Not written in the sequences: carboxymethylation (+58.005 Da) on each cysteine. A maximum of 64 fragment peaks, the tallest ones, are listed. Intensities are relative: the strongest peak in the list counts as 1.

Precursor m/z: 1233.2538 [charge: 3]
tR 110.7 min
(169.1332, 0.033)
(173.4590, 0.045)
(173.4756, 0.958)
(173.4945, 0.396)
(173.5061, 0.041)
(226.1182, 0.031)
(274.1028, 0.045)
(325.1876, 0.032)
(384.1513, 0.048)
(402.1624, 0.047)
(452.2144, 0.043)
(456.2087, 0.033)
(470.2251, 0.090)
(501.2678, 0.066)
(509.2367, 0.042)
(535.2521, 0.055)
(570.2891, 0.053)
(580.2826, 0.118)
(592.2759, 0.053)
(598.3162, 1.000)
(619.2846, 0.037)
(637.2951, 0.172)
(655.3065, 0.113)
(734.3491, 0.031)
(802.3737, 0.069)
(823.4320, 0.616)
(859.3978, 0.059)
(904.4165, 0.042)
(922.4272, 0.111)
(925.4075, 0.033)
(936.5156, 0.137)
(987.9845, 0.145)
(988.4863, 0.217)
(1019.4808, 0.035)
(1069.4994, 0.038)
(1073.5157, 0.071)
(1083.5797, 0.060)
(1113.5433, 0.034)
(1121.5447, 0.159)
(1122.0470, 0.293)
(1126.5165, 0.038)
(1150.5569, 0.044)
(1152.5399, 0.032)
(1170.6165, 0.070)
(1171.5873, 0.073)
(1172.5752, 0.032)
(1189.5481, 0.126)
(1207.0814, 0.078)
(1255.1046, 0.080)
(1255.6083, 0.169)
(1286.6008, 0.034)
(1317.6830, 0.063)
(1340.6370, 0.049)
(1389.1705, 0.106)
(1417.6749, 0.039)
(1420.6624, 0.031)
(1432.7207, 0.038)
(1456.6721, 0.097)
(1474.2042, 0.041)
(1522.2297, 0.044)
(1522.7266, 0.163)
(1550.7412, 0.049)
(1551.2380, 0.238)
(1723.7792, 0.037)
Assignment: TGDAGPVGPP(+15.99)GPP(+15.99)GPP(+15.99)GPP(+15.99)GPPSGGFDFSFLPQPPQEK - 40%
Observed mass: 3696.740 Da
Peak labels:
226.12,int. PQ
274.10,b3
325.19,int. AGPV
384.15,b5-H2O
402.16,b5
452.21,int. PPQE
501.27,y4
509.24,int. P(+15.99)GPPSG
535.25,int. PP(+15.99)GPP(+15.99)G
598.32,y5
637.30,b8-H2O
655.31,b8
734.35,b9-H2O
823.43,y7
904.42,b11-H2O
922.43,b11
936.52,y8
987.98,y18++
988.49,y18++ isotope
1019.48,b12
1083.58,y9
1121.54,y21++
1122.05,y21++ isotope
1170.62,y10
1189.55,b14
1255.10,y24++
1255.61,y24++ isotope
1286.60,b15
1317.68,y11
1432.72,y12
1456.67,b17
1522.23,y30++
1550.74,y31++
1723.78,b20

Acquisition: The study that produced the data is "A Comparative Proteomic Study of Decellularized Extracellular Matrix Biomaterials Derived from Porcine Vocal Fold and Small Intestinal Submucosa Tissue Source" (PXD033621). The sample derives from Sus scrofa. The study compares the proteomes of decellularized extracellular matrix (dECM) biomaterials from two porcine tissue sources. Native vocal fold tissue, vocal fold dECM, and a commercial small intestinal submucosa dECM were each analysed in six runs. Conditions of this sample: material: vocal fold; treatment: decellularized. Protein cleavage by trypsin. The instrument in this experiment was Orbitrap Fusion.